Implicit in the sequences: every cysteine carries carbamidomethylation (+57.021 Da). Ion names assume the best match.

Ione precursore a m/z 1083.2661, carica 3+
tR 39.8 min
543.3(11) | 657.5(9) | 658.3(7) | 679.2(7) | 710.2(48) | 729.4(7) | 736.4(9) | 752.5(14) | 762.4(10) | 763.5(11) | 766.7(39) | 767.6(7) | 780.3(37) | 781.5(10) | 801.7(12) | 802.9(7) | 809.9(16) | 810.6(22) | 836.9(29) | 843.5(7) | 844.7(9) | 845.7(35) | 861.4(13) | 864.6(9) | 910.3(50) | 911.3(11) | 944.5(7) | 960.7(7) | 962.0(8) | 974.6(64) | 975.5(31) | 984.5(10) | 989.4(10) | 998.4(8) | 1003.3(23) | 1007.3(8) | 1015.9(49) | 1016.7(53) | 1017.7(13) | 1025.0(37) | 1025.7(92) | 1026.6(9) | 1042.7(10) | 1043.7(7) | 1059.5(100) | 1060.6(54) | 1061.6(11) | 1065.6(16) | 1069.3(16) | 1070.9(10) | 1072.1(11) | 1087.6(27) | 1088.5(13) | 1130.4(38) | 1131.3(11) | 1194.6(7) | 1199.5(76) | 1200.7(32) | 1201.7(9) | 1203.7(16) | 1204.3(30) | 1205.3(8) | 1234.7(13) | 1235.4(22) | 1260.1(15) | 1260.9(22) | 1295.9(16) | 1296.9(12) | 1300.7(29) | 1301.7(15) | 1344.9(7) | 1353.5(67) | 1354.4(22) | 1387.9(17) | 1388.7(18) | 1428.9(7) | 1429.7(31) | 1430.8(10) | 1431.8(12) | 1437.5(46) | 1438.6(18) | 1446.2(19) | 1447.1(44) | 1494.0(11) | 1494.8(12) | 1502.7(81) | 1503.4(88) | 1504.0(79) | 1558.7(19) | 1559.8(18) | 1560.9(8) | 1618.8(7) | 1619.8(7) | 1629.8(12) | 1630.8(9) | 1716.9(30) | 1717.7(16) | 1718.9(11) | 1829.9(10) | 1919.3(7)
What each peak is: 543.3 is y(5) | 729.4 is y(7) | 989.4 is y(9) | 1199.5 is y(11) | 1300.7 is y(12) | 1429.7 is y(13) | 1558.7 is y(14) | 1629.8 is y(15) | 1716.9 is y(16) | 1829.9 is y(17) | 984.5 is y(18)^2 | 1234.7 is y(23)^2 | 679.2 is b(7) | 780.3 is b(8) | 1087.6 is b(11) | 766.7 is b(15)^2 | 1618.8 is b(16) | 809.9 is b(16)^2 | 845.7 is b(17)^2 | 910.3 is b(18)^2 | 1025.0 is b(20)^2 | 1130.4 is b(22)^2 | 1203.7 is b(23)^2 | 802.9 is b(23)^3 | 1260.1 is b(24)^2 | 1295.9 is b(25)^2 | 1353.5 is b(26)^2 | 1446.2 is b(28)^2 | 1502.7 is b(29)^2 | 762.4 is b(8)-H2O | 1015.9 is b(20)-H2O^2 | 1194.6 is b(23)-H2O^2 | 1387.9 is b(27)-H2O^2 | 974.6 is b(19)^2 or b(10) | 781.5 is b(8) isotope | 1088.5 is b(11) isotope | 1200.7 is y(11) isotope | 1301.7 is y(12) isotope | 1430.8 is y(13) isotope | 1559.8 is y(14) isotope | 1619.8 is b(16) isotope | 1630.8 is y(15) isotope
Putative peptide: RGPPVATTPPLPPHLSAEETPLFLADSVIPK [very high]
Mods: none; Elemental formula: C150H239N37O43; Monoisotopic mass: 3246.7652 Da; Precursor error: +3.5 ppm; Intensity explained: 46%; Bond coverage: 18 of 30; Protein's organism: Mus musculus; Measured neutral mass: 3246.776 Da; Stretches of unproven order: R1-T7, P9-L11, P21-L22, S27-V28, P30-K31

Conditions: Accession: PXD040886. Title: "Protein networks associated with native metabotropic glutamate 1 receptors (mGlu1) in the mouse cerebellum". Taxon: Mus musculus. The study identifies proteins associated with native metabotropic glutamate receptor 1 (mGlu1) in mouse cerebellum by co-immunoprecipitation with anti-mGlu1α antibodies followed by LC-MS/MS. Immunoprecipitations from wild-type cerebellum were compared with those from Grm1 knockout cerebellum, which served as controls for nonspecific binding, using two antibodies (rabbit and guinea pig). Proteins were subjected to digestion with trypsin. Spectra from LTQ Orbitrap, fragmentation method CID. Fragment tolerance: 0.5 m/z.